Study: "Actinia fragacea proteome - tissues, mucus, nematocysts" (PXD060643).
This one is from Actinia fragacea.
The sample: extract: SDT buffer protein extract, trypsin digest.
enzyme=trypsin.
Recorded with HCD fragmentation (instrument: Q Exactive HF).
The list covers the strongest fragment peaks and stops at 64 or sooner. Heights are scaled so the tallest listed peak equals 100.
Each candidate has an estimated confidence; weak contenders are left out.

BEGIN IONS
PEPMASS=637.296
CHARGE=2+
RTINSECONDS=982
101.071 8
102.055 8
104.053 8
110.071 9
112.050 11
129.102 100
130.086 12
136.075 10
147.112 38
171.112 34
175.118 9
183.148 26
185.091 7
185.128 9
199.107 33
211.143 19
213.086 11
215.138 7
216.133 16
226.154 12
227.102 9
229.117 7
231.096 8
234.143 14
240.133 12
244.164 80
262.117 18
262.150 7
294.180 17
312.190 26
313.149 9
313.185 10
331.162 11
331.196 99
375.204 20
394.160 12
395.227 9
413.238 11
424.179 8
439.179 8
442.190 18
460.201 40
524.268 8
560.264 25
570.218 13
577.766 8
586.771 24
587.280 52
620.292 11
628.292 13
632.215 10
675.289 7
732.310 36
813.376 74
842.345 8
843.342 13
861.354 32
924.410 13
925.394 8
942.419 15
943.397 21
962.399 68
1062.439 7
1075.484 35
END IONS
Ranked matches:
1. TPLTEGDGGDPSK, 0.99
Molecular formula: C52H84N14O23
Calculated monoisotopic mass: 1272.5834 Da
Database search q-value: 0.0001
Protein: Sodium/potassium-transporting ATPase subunit alpha (LOC116297980, A0A6P8IAD9)
Location: 36-48
Precursor neutral mass: 1272.577 Da
Residues whose order the peaks leave open: G8-D10
Fragment annotation: 147.112 -> y1, 234.143 -> y2, 331.196 -> y3, 560.264 -> y6, 675.289 -> y7, 732.310 -> y8, 861.354 -> y9, 962.399 -> y10, 1075.484 -> y11, 586.771 -> y12++, 199.107 -> b2, 312.190 -> b3, 413.238 -> b4, 943.397 -> b10, 129.102 -> y1-H2O, 130.086 -> y1-NH3, 216.133 -> y2-H2O, 313.185 -> y3-H2O, 843.342 -> y9-H2O, 577.766 -> y12-H2O++, 294.180 -> b3-H2O, 395.227 -> b4-H2O, 524.268 -> b5-H2O, 171.112 -> a2, 628.292 -> p-H2O++, 183.148 -> internal PL-CO, 185.091 -> internal PS, 211.143 -> internal PL, 213.086 -> internal DP, 215.138 -> internal LT, 231.096 -> internal TE, 102.055 -> imm E